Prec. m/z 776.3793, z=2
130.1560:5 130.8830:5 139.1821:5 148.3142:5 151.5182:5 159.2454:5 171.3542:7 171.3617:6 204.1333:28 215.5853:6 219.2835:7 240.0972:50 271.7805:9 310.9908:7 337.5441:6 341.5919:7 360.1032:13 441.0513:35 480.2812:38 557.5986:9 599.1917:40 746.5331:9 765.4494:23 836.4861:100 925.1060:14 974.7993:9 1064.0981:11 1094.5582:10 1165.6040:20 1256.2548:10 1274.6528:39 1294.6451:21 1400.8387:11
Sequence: EQEDDVATALYLGK
Probability: 90%
Modified residues: none
Formula: C67H106N16O26
Matched intensity: 58%
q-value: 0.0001
Order not shown by the fragments: E1-Q2, D4-V6, T8-L10, Y11-L12, G13-K14
Peak identities: 204.1333 -> y2, 480.2812 -> y4, 765.4494 -> y7, 836.4861 -> y8, 1165.6040 -> y11, 1294.6451 -> y12, 240.0972 -> b2-H2O, 599.1917 -> b5-H2O, 360.1032 -> int(EDD)

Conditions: The sample derives from Arabidopsis thaliana. The sample: strain: Col-0; extract: anti-YFP co-immunoprecipitate. The digesting enzyme was trypsin. MS instrument: Q Exactive. Fragment peaks have been charge-reduced to 1+ wherever their charge could be determined.